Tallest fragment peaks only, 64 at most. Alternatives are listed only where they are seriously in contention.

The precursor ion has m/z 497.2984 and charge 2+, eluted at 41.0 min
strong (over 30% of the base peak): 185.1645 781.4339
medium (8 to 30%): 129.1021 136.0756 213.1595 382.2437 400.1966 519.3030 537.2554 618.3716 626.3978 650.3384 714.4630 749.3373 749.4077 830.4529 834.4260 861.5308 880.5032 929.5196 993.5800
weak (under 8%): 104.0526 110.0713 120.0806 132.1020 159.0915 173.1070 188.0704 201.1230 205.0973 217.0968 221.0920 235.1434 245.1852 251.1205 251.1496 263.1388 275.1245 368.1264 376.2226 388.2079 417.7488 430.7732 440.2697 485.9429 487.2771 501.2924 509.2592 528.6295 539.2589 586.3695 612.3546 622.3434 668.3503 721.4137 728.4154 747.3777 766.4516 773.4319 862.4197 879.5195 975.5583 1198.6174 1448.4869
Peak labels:
m/z 132.1020: y1
m/z 245.1852: y2
m/z 382.2437: y3
m/z 519.3030: y4
m/z 618.3716: y5
m/z 781.4339: y6
m/z 880.5032: y7
m/z 213.1595: b2
m/z 376.2226: b3
m/z 612.3546: b5
m/z 749.4077: b6
m/z 501.2924: y4-H2O
m/z 185.1645: a2
m/z 721.4137: a6
m/z 993.5800: prec
m/z 235.1434: VY-CO internal
m/z 251.1496: HL internal
m/z 263.1388: VY internal
m/z 275.1245: HH internal
m/z 388.2079: HHL internal
m/z 400.1966: YVH internal
m/z 487.2771: VHHL internal
m/z 537.2554: YVHH internal
m/z 110.0713: immonium H
m/z 136.0756: immonium Y
Top candidate: LVYVHHLL
Conf.: 0.99
Modifications: none; Chemical formula: C49H76N12O10; Intensity explained: 60%; Bonds covered: 7 of 7; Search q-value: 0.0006; Organism: Homo sapiens; Measured neutral mass: 992.582 Da; Order not fixed by the main ion series: none

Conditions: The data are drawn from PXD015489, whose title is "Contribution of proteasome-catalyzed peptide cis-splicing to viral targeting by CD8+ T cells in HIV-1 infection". The sample was prepared from Homo sapiens. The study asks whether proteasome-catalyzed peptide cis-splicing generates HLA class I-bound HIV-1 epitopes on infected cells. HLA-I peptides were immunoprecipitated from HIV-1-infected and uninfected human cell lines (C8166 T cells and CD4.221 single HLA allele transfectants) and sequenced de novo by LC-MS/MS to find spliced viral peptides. Cells lysed, HLA-I complexes immunoprecipitated with W6/32, peptides acid-eluted, RP-HPLC fractionated (odd/even pools without beta2-microglobulin), label-free LC-MS/MS on Orbitrap Fusion Lumos with de novo sequencing. The sample: strain: C8166; material: T cell line cells; treatment: uninfected; extract: HLA class I-bound peptides (W6/32 immunoprecipitation). These peptides were analyzed without prior protease digestion. Source instrument: Orbitrap Fusion Lumos.